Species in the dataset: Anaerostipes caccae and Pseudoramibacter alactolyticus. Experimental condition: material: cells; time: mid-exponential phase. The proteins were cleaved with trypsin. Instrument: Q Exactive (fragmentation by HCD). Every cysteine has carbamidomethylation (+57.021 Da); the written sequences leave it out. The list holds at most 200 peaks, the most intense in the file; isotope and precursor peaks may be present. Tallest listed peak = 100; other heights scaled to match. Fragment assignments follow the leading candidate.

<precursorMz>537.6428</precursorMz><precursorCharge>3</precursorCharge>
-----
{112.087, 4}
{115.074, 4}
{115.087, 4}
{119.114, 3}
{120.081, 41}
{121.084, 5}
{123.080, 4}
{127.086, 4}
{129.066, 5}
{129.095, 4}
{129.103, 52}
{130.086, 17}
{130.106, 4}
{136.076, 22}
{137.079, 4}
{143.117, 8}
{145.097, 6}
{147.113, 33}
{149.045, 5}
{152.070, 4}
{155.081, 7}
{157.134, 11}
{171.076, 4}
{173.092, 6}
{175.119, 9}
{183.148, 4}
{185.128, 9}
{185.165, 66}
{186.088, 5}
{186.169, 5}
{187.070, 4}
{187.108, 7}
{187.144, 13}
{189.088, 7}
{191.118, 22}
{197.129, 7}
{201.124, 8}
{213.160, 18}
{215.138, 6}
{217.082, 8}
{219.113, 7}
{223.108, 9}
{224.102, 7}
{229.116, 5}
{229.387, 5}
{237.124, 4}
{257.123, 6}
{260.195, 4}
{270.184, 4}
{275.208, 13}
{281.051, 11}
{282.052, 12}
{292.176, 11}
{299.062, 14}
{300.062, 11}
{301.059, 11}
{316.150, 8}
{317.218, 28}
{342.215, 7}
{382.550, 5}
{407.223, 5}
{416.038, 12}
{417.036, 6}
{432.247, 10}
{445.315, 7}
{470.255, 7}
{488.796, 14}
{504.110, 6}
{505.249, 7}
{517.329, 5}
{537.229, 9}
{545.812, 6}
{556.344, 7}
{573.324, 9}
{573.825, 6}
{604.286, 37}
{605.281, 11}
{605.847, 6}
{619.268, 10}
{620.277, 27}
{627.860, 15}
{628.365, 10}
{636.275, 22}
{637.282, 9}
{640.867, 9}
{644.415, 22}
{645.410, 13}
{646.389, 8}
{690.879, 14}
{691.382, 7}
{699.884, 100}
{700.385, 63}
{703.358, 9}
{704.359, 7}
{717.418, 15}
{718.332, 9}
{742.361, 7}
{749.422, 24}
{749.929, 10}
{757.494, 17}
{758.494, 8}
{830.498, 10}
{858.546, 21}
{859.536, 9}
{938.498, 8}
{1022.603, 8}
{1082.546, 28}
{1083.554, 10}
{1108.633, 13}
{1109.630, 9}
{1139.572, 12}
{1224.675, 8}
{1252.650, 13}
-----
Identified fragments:
147.11 → y1
260.20 → y2
317.22 → y3
432.25 → y4
627.86 → y11 2+
699.88 → y13 2+
749.42 → y14 2+
213.16 → b2
270.18 → b3
129.10 → y1-H2O
130.09 → y1-NH3
690.88 → y13-H2O 2+
185.17 → a2
112.09 → immonium R-NH3
130.11 → y1-H2O iso1
186.17 → a2 iso1
628.37 → y11 2+ iso1
691.38 → y13-H2O 2+ iso1
700.39 → y13 2+ iso1
749.93 → y14 2+ iso1
Shortlist: {"LVGSPLDRDIIDGLK": 0.99}
Modifications: none
Elemental formula: C71H123N19O23
Precursor mass error: +1.6 ppm
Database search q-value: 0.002
Observed mass: 1609.907 Da
Stretches of unproven order: P5-I11